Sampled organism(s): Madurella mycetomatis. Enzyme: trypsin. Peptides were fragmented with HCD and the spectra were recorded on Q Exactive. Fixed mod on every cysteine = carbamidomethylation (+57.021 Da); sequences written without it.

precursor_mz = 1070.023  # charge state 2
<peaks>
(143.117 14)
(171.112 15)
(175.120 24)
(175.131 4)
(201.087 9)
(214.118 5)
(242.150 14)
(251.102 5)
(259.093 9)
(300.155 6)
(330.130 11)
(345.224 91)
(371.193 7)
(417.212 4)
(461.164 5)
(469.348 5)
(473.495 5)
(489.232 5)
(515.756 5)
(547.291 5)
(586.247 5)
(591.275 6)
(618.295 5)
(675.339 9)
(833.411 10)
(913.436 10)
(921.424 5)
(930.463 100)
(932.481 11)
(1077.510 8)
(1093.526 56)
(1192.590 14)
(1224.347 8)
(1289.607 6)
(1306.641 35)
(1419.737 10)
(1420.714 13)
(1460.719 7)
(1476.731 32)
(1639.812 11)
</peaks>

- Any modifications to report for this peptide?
  None.

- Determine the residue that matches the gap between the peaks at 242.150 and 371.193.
  gap=129.043; residue=glutamate (E); residue mass=129.043

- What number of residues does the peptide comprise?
  21 residues.

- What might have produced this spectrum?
  GLAEEYGINVYPGTGSADGIR
Confidence: 0.99

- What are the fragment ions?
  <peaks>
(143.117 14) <a2>
(171.112 15) <b2>
(175.120 24) <y1>
(175.131 4) <n/a>
(201.087 9) <int(AE)>
(214.118 5) <int(NV)>
(242.150 14) <b3>
(251.102 5) <n/a>
(259.093 9) <int(EE)>
(300.155 6) <n/a>
(330.130 11) <int(AEE)>
(345.224 91) <y3>
(371.193 7) <b4>
(417.212 4) <int(VYPG)>
(461.164 5) <n/a>
(469.348 5) <n/a>
(473.495 5) <n/a>
(489.232 5) <n/a>
(515.756 5) <n/a>
(547.291 5) <n/a>
(586.247 5) <n/a>
(591.275 6) <n/a>
(618.295 5) <n/a>
(675.339 9) <y7>
(833.411 10) <b8>
(913.436 10) <y10-NH3>
(921.424 5) <n/a>
(930.463 100) <y10>
(932.481 11) <n/a>
(1077.510 8) <n/a>
(1093.526 56) <y11>
(1192.590 14) <y12>
(1224.347 8) <n/a>
(1289.607 6) <b12-NH3>
(1306.641 35) <b12>
(1419.737 10) <y14>
(1420.714 13) <n/a>
(1460.719 7) <n/a>
(1476.731 32) <y15>
(1639.812 11) <y16>
</peaks>

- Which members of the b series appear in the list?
  b2, b3, b4, b8 and b12.

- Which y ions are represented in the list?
  y1, y3, y7, y10, y11, y12, y14, y15 and y16.

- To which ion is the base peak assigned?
  At m/z 930.463: y10, corresponding to the last 10 residues (PGTGSADGIR), charge 1+.

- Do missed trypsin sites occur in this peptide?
  None.